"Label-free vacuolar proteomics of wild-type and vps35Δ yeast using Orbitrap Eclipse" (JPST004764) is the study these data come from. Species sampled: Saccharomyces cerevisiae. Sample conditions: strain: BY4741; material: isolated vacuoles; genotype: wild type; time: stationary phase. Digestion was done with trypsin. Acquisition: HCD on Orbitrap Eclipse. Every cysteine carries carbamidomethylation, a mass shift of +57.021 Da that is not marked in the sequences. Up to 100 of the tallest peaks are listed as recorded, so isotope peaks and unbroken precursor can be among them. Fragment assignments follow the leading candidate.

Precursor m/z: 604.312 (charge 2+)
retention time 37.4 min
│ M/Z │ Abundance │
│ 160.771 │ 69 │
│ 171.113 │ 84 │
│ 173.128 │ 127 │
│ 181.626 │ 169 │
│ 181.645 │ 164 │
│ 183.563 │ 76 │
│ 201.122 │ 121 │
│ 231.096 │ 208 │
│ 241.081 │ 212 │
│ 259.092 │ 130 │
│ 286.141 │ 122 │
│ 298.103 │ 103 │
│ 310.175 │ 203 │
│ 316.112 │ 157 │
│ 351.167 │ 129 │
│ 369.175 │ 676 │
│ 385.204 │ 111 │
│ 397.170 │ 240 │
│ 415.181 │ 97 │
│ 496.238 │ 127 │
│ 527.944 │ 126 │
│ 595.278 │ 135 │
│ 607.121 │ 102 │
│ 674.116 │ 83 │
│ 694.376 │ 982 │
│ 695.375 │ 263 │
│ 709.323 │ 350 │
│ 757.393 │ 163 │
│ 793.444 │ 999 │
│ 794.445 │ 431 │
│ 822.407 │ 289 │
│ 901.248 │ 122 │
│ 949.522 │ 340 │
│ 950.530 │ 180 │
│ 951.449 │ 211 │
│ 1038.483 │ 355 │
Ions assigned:
internal-GL 171.113
a2 231.096
b2-18 241.081
b2 259.092
internal-EGV 286.141
b3-18 298.103
y2 310.175
b3 316.112
b4-18 397.170
b4 415.181
b5-18 496.238
y6 694.376
y6 iso1 695.375
y7 793.444
y7 iso1 794.445
Best match: EEGVVGLDVYK, 99%
Molecular formula: C54H86N12O19; Share of listed intensity explained: 52%; Source protein: ATP-dependent bile acid permease (YBT1, P32386); Position in protein: 1004-1014; Order taken from the database: G6-V9, Y10-K11